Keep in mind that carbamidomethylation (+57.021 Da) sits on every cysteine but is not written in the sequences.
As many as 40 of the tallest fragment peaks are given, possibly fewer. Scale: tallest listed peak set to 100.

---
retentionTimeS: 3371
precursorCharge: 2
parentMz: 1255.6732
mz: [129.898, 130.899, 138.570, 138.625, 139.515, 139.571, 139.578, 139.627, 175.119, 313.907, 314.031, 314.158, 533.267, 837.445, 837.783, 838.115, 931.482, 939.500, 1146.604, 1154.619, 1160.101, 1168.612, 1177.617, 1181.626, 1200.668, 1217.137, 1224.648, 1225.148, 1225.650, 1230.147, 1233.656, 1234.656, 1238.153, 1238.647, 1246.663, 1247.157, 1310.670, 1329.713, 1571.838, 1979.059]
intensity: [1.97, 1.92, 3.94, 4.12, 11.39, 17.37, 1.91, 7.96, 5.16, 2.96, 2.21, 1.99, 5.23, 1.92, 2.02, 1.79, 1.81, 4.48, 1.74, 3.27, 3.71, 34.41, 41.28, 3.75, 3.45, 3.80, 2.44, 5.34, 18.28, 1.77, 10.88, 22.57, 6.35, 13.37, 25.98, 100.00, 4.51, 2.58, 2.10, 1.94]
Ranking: {"RNNLLQAELEELRAVVEQTER": "90%"}
Modified residues: none
Elemental formula: C105H180N34O37
Calculated monoisotopic mass: 2509.3249 Da
Mass error: +2.8 ppm
Bond coverage: 7 of 20
Measured neutral mass: 2509.332 Da
Labelled peaks: 175.119: y1; 533.267: y4; 931.482: y8; 939.500: b8; 1160.101: b20-NH3++; 1168.612: b20++; 1177.617: y20++; 1181.626: b10; 1200.668: y10; 1246.663: precursor-H2O++; 1247.157: precursor-NH3++; 1310.670: b11; 1329.713: y11; 1571.838: y13

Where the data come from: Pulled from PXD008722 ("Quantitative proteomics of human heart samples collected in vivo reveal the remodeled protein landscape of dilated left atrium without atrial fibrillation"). Organism(s): Homo sapiens. The sample: material: right atrium biopsy; clinical group: mitral valve regurgitation; fraction: 10. Peptides were generated by digestion with trypsin. The spectra come from Q Exactive, and fragmentation was by HCD.